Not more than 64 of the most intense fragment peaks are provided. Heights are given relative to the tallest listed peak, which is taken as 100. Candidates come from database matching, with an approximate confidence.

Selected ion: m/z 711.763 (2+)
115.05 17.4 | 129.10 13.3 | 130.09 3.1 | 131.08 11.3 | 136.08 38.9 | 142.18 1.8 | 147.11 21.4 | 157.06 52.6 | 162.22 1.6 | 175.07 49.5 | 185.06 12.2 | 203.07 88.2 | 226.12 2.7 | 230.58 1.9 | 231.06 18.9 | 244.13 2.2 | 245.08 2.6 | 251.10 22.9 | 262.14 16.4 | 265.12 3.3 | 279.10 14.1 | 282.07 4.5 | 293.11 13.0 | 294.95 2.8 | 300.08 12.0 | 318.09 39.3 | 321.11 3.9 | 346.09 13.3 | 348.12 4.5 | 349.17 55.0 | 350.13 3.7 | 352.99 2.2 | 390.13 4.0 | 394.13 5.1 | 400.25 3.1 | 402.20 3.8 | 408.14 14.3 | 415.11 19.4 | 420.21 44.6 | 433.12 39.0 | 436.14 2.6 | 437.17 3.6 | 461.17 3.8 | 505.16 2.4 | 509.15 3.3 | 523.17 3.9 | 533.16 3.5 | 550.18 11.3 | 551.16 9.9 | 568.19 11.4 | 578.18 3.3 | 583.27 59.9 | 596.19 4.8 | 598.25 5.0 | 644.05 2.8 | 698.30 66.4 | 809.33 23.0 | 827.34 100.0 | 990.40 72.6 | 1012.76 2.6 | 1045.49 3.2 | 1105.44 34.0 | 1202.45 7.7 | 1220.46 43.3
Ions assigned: y1 +K at 147.11 | y2 +N(deam) at 262.14 | y3 +S at 349.17 | y4 +A at 420.21 | y5 +Y at 583.27 | y6 +D at 698.30 | y7 +E at 827.34 | y8 +Y at 990.40 | y9 +D at 1105.44 | y10 +D at 1220.46 | b2 +SD at 203.07 | b3 +D at 318.09 | b4 +D at 433.12 | b5 +Y at 596.19 | y1-H2O at 129.10 | y1-NH3 at 130.09 | y2-H2O at 244.13 | y4-H2O at 402.20 | y7-H2O at 809.33 | y10-H2O at 1202.45 | b2-H2O at 185.06 | b3-H2O at 300.08 | b4-H2O at 415.11 | b5-H2O at 578.18 | a2 at 175.07 | a5 at 568.19 | int. DD at 231.06 | int. ED at 245.08 | int. DY-CO at 251.10 | int. YE-CO at 265.12 | int. DY at 279.10 | int. YE at 293.11 | int. DDD at 346.09 | int. DYA at 350.13 | int. DYE-H2O at 390.13 | int. DDY at 394.13 | int. DYE at 408.14 | int. DYAS at 437.17 | int. DDDY at 509.15 | int. DDYE at 523.17 | imm Y at 136.08
Possible identities: {"SDDDYEDYASN(deam)K": "99%"}
Mods: deamidation on N11
Theoretical neutral mass: 1421.5107 Da
Intensity explained: 87%
Bonds covered: 10 of 11
Taxon: Homo sapiens
Observed mass: 1421.511 Da
Order not fixed by the main ion series: S1-D2

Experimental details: Taxonomy: Homo sapiens. The digestion used trypsin. Fragment ions were generated by HCD.